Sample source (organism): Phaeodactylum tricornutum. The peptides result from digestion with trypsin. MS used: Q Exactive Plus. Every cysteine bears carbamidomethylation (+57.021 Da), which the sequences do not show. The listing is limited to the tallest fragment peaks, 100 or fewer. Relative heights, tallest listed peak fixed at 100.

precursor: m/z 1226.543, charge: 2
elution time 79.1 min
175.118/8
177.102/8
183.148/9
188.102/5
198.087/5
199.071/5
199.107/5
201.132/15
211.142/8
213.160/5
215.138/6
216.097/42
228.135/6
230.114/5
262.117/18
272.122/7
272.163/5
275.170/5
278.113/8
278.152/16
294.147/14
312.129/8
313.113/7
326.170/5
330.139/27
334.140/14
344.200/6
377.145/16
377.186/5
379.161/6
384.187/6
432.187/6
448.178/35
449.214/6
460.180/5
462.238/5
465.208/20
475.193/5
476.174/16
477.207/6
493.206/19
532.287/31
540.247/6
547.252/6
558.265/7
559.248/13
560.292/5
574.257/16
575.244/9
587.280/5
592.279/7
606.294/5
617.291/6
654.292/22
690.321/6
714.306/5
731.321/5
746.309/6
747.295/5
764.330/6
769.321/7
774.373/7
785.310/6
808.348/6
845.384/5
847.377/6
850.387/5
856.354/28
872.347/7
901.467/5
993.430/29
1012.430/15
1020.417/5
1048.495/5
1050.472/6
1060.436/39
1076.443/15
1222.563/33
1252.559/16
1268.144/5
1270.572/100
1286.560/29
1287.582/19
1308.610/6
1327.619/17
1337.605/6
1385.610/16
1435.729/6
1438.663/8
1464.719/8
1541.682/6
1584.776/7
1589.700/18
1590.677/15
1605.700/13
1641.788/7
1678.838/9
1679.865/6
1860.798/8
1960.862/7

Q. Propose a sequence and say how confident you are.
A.
1. NTGGYVGDVGFDPLGFSDNFDMK: 99%

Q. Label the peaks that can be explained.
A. 1270.572 y11, 216.097 b2, 1060.436 y9, 856.354 y7, 330.139 b4, 654.292 y5, 465.208 a5, 493.206 b5, 1589.700 y14, 262.117 NF internal, 377.145 DNF internal, 1252.559 y11-H2O, 278.152 y2, 1385.610 y12, 574.257 b6-H2O, 476.174 b5-NH3, 183.148 PL-CO internal, 575.244 b6-NH3, 211.142 PL internal, 278.113 GGY internal, 1860.798 y17, 312.129 b4-H2O, 592.279 b6, 313.113 b4-NH3, 272.122 VGD internal, 769.321 y6, 764.330 b8, 540.247 y4, 746.309 b8-H2O, 617.291 PLGFSD internal, 379.161 TGGY internal, 1050.472 b11-NH3, 199.071 b2-NH3, 198.087 b2-H2O, 747.295 b8-NH3, 475.193 b5-H2O, 188.102 a2, 845.384 b9-H2O, 326.170 DPL internal